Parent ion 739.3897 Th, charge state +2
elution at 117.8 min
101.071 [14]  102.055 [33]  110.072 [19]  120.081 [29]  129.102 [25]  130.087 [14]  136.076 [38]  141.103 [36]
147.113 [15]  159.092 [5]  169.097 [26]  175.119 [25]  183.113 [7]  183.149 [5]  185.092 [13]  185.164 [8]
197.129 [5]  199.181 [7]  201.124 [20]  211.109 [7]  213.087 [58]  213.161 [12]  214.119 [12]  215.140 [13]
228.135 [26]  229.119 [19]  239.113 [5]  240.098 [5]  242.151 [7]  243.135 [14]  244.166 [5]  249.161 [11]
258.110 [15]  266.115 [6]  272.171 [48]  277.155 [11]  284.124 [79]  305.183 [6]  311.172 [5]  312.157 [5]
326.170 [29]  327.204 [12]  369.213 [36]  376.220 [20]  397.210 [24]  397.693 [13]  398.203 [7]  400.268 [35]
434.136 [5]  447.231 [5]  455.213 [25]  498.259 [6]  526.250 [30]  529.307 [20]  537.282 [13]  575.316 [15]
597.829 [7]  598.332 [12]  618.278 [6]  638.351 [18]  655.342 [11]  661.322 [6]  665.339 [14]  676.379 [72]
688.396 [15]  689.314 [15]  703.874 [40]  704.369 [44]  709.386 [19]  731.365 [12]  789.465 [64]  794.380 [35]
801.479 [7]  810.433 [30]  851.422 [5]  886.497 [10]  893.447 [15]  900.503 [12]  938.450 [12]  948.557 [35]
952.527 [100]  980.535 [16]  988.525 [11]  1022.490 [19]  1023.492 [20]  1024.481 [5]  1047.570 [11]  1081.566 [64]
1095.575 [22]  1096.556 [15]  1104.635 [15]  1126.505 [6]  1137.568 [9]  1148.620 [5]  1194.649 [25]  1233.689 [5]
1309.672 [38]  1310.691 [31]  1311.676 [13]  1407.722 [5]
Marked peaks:
y1 +R	175.119
y2 +P	272.171
y3 +K	400.268
y4 +E	529.307
y5 +F	676.379
y6 +L	789.465
y7 +Y	952.527
y8 +E	1081.566
y9 +L	1194.649
y9^2	597.829
y10 +D	1309.672
y10^2	655.342
y11^2 +P	703.874
b2 +AP	169.097
b3 +D	284.124
b4 +L	397.210
b5 +E	526.250
b6 +Y	689.314
b3-H2O	266.115
a2	141.103
a4	369.213
a5	498.259
a6	661.322
int PD-CO	185.092
int DL-CO	201.124
int PD	213.087
int LE-CO	215.140
int DL	229.119
int LE	243.135
int YL-CO	249.161
int YL	277.155
int PDL	326.170
int PDLE	455.213
int PDLEY	618.278
int PDLEYL	731.365
E immonium	102.055
F immonium	120.081
Y immonium	136.076
y11^2 M+1	704.369
Candidate: APDLEYLFEKPR, probability 99%
Elemental formula: C69H104N16O20
Mass error: +2.4 ppm
Share of listed intensity explained: 61%
Cleavages seen: 11 of 11
Protein: Succinate dehydrogenase assembly factor 2, mitochondrial (SDHAF2, Q9NX18)
Species: Homo sapiens
Residues the ladder does not order: none

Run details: Material from Homo sapiens was analysed. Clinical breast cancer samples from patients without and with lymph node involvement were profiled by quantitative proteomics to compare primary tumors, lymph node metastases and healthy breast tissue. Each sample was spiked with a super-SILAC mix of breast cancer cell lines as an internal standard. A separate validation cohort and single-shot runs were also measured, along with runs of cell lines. Conditions of this sample: strain: MCF7; material: cell line. Digestion was done with trypsin. The technique used to fragment the peptides was HCD.